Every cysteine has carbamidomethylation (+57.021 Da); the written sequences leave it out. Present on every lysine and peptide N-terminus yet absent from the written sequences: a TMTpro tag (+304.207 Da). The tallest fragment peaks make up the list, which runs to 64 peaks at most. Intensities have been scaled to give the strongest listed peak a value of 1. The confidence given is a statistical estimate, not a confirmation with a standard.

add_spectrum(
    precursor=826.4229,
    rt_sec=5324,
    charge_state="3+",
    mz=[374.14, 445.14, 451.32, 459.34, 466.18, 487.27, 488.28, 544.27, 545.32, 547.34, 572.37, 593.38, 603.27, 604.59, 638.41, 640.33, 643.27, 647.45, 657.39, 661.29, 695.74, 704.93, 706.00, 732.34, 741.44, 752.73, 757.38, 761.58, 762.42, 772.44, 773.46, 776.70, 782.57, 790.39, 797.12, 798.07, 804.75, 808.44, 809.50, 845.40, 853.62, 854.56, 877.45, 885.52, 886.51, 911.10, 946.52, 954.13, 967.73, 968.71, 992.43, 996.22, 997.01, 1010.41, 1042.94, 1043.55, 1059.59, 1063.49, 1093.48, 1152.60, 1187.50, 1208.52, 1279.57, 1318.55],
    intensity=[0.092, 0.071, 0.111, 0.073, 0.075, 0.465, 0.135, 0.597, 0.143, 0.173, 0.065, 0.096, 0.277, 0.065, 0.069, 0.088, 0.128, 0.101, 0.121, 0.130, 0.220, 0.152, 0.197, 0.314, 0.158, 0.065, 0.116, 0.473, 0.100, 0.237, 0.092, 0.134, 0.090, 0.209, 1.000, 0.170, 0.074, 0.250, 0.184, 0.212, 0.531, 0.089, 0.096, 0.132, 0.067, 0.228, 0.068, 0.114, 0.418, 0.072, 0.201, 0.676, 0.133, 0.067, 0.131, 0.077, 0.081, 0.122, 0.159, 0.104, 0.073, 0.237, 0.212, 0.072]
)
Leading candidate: AGSEVEWTEDLALDLGPQSR (90%)
Modifications: only the fixed ones | Chemical formula: C101[13C]7H170N26[15N]2O38 | Calculated monoisotopic mass: 2476.2406 Da | Cleavages seen: 9 of 19 | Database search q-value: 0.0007 | Observed mass: 2476.247 Da | Residues whose order the peaks leave open: A1-E6, T8-D10, P17-R20
Interpreted peaks: y4 = 487.27, y5 = 544.27, y7 = 772.44, y8 = 885.52, b6 = 877.45, b7 = 1063.49, b10++ = 704.93, b11++ = 761.58, b12++ = 797.12, b13++ = 853.62, b14++ = 911.10, b15++ = 967.73, b16++ = 996.22, y6-NH3 = 640.33, y6 or y12++ = 657.39, y4 iso1 = 488.28, y5 iso1 = 545.32, y7 iso1 = 773.46, y8 iso1 = 886.51

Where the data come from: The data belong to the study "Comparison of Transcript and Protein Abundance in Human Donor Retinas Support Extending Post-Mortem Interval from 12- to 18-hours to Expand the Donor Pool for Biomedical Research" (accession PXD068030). Material from Homo sapiens was analysed. The study tested whether extending the post-mortem interval from 12 to 18 hours changes transcript and protein abundance in human donor retinas. Paired eyes from 7 donors were used: the right eye retina was preserved at 12 hours and the left eye at 18 hours. Proteins were measured by TMTpro 16-plex quantitative proteomics, with all samples in one multiplex split into high-pH fractions. The sample: material: retina (macular punch inferior to fovea); mixed in multiplex: post-mortem interval 12 h and 18 h, 7 donors; fraction: high pH fraction 20% acetonitrile. The peptides result from digestion with trypsin. Instrument: Orbitrap Eclipse; fragmentation: CID. Fragment m/z values are accurate only to about 0.5.